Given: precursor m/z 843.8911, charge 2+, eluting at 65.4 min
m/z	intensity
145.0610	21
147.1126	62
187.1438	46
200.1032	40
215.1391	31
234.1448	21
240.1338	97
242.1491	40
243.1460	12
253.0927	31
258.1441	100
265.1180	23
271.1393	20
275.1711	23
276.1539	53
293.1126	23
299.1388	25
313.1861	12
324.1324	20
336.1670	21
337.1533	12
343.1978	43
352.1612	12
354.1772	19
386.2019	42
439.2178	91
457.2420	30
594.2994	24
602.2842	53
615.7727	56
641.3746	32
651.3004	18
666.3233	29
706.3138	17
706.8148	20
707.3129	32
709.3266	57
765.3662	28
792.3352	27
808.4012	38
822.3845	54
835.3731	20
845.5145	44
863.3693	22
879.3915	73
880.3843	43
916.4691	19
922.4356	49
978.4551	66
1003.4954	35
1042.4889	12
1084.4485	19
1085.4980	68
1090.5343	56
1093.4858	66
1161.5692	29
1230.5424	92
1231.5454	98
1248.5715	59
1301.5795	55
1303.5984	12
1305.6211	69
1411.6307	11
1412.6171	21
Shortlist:
1. [Carbamyl]-TIQAHDVGGYYYEK (good)
PTMs: carbamylation on the N-terminus
Molecular formula: C76H107N19O25
Taxon: Rattus norvegicus
Precursor neutral mass: 1685.768 Da
Peak identities:
145.0610	21	b(1)
147.1126	62	y(1)
187.1438	46	unassigned
200.1032	40	internal-QA
215.1391	31	unassigned
234.1448	21	unassigned
240.1338	97	b(2)-H2O
242.1491	40	internal-IQ
243.1460	12	unassigned
253.0927	31	internal-HD
258.1441	100	b(2)
265.1180	23	internal-YE-CO
271.1393	20	unassigned
275.1711	23	unassigned
276.1539	53	y(2)
293.1126	23	internal-YE
299.1388	25	unassigned
313.1861	12	internal-IQA
324.1324	20	internal-AHD
336.1670	21	unassigned
337.1533	12	unassigned
343.1978	43	unassigned
352.1612	12	internal-HDV
354.1772	19	unassigned
386.2019	42	b(3)
439.2178	91	y(3)
457.2420	30	b(4)
594.2994	24	b(5)
602.2842	53	y(4)
615.7727	56	y(10)²⁺
641.3746	32	unassigned
651.3004	18	y(11)²⁺
666.3233	29	unassigned
706.3138	17	b(12)²⁺
706.8148	20	y(12)-NH3²⁺
707.3129	32	y(12)-NH3²⁺ iso1
709.3266	57	b(6)
765.3662	28	unassigned
792.3352	27	unassigned
808.4012	38	b(7)
822.3845	54	unassigned
835.3731	20	p-NH3²⁺
845.5145	44	unassigned
863.3693	22	unassigned
879.3915	73	y(7)
880.3843	43	unassigned
916.4691	19	unassigned
922.4356	49	b(9)
978.4551	66	y(8)
1003.4954	35	unassigned
1042.4889	12	unassigned
1084.4485	19	unassigned
1085.4980	68	b(10)
1090.5343	56	unassigned
1093.4858	66	y(9)
1161.5692	29	unassigned
1230.5424	92	y(10)
1231.5454	98	b(11)-NH3
1248.5715	59	b(11)
1301.5795	55	y(11)
1303.5984	12	unassigned
1305.6211	69	unassigned
1411.6307	11	b(12)
1412.6171	21	y(12)-NH3

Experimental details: Taxon: Rattus norvegicus. Conditions of this sample: material: beta cell line (insulinoma cells); extract: anti-FLAG co-immunoprecipitate, on-bead tryptic digest. Proteins were digested with trypsin. MS/MS on Q Exactive, fragmentation by HCD.